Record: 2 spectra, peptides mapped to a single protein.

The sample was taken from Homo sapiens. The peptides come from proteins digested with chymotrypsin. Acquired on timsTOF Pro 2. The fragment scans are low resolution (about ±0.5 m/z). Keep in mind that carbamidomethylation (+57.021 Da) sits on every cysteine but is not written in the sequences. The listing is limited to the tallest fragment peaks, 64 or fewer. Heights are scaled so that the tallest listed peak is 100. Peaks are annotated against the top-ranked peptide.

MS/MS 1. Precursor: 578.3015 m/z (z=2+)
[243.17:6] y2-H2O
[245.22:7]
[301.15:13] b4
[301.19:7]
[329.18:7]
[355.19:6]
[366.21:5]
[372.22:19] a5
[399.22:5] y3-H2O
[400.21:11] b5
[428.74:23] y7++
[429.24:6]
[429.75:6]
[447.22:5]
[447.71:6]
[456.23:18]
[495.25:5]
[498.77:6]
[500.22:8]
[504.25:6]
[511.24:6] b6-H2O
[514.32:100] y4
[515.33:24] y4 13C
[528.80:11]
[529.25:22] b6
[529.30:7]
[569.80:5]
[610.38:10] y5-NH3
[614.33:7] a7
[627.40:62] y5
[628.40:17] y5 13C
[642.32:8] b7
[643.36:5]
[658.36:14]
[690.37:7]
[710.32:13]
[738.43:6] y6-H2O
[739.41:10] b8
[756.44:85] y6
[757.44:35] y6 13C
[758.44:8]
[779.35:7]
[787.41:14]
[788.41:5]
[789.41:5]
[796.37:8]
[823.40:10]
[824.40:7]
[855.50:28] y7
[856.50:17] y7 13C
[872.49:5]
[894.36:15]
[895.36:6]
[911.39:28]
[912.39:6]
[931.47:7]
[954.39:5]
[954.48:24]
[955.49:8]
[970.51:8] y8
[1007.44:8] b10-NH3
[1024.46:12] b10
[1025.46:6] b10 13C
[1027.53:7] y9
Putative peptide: AGGDVELPREL (confidence 99%)

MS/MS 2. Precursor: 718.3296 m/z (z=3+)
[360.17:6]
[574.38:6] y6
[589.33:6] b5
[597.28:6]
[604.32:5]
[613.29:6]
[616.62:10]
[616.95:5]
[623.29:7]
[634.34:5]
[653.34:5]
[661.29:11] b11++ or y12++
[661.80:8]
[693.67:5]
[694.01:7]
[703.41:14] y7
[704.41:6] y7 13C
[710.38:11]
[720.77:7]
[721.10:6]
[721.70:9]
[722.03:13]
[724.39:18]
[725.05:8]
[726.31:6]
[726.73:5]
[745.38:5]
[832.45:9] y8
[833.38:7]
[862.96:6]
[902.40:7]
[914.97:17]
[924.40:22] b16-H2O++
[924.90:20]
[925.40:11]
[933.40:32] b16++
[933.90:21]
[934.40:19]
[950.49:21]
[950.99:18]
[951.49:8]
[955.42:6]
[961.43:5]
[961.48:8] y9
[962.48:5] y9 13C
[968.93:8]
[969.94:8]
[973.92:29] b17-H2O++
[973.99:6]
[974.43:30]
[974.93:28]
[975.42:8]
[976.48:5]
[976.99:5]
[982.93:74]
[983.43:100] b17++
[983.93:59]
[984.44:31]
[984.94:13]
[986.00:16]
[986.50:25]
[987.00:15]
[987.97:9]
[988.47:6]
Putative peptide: AKM[+15.9949]IEEDTEEEEEKASVLG (confidence 99%)

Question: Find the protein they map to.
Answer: Complexin-3 (CPLX3, Q8WVH0).

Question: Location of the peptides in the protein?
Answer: AGGDVELPREL (95-105), AKMIEEDTEEEEEKASVLG (106-124).

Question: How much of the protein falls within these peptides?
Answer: covered=30; length=158 residues; coverage=19%